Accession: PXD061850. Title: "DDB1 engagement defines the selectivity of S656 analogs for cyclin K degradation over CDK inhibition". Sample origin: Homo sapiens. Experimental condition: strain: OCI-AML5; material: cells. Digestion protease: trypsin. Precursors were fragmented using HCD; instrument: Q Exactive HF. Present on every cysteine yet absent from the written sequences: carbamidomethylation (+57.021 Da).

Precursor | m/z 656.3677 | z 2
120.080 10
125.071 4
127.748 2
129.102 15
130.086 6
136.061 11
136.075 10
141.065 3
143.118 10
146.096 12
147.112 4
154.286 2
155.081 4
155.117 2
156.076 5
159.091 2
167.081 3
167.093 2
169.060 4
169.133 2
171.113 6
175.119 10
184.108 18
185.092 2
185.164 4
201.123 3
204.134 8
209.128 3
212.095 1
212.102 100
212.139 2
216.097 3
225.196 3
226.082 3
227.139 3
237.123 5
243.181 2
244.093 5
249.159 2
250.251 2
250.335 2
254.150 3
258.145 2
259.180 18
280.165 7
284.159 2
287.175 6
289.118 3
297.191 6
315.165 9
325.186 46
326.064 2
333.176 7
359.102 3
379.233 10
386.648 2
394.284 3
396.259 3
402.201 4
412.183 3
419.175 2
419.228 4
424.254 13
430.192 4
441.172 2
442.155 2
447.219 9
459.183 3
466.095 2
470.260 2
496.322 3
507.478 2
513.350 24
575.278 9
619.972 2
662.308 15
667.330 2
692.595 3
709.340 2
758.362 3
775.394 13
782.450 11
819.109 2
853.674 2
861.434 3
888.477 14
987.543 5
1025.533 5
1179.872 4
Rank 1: [+26.0157]-ANLVLLSGANEGK
How sure: fairly confident, 90%
Runners-up: nothing close
Mods: an acetaldehyde adduct on the N-terminus
Precursor error: +1.1 ppm
Intensity explained: 53%
Bond coverage: 10 of 12
Taxon: Homo sapiens
Neutral mass: 1310.721 Da
Order not fixed by the main ion series: A1-N2, G8-A9
Peaks accounted for: 129.102 y1-H2O, 130.086 y1-NH3, 147.112 y1, 184.108 a2, 201.123 int LS, 204.134 y2, 212.102 b2, 216.097 int SGA, 226.082 int NE-H2O, 244.093 int NE, 258.145 int LSG, 297.191 a3, 315.165 y3-H2O, 325.186 b3, 333.176 y3, 396.259 a4, 424.254 b4, 430.192 y4-NH3, 447.219 y4, 575.278 y6, 662.308 y7, 758.362 y8-NH3, 775.394 y8, 888.477 y9, 987.543 y10